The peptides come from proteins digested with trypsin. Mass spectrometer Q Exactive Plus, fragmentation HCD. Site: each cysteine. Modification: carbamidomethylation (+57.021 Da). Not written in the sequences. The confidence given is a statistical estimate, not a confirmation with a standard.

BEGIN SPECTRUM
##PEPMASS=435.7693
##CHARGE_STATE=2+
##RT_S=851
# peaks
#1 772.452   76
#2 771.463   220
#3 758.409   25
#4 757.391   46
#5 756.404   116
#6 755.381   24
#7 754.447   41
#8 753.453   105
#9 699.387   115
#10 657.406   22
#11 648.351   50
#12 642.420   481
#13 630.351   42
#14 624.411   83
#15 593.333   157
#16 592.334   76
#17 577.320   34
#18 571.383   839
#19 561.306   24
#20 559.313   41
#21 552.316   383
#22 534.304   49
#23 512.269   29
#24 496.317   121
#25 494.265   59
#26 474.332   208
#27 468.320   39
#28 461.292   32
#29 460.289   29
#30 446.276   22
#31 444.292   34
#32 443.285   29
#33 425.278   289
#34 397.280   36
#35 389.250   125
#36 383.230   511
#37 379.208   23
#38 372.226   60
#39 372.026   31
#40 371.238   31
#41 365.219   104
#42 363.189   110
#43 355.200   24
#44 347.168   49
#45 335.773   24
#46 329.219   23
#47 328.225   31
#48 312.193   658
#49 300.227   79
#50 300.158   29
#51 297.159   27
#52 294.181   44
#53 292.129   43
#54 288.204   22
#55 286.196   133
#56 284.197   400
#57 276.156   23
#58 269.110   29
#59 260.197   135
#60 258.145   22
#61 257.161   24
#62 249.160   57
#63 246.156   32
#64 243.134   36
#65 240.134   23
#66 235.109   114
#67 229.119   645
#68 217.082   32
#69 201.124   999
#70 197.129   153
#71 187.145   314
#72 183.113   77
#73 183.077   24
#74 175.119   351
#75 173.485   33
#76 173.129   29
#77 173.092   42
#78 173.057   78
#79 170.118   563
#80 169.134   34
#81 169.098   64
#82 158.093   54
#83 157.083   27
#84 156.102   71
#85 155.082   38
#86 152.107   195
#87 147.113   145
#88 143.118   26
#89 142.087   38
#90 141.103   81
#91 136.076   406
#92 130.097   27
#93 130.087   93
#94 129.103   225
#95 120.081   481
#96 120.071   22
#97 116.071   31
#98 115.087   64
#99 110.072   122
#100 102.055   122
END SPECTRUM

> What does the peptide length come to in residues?
A total of 7 residues.

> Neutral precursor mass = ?
Take the m/z, subtract 1.00728, multiply what remains by 2, and you get 869.524 Da.

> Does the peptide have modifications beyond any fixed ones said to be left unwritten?
Yes. Modification entry: hydroxyisobutyrylation on K5.

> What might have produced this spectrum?
VEAPK(hib)LK
Match probability: 90%

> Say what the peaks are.
m/z 102.055: imm E
m/z 129.103: y1-H2O+
m/z 130.087: y1-NH3+
m/z 147.113: y1+
m/z 201.124: a2+
m/z 229.119: b2+
m/z 260.197: y2+
m/z 286.196: y4++
m/z 300.158: b3+
m/z 383.230: int(APK(hib))
m/z 425.278: int(PK(hib)L)
m/z 474.332: y3+
m/z 496.317: int(APK(hib)L)
m/z 571.383: y4+
m/z 593.333: b5-H2O+
m/z 642.420: y5+
m/z 753.453: y6-H2O+
m/z 771.463: y6+

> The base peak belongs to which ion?
The signal at m/z 201.124 is annotated a2+: the first 2 residues (VE), charge 1+, minus CO.

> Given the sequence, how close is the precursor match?
The calculated m/z equals 435.7684; accordingly, the error equals +2.1 ppm.

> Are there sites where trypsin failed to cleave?
No site was missed.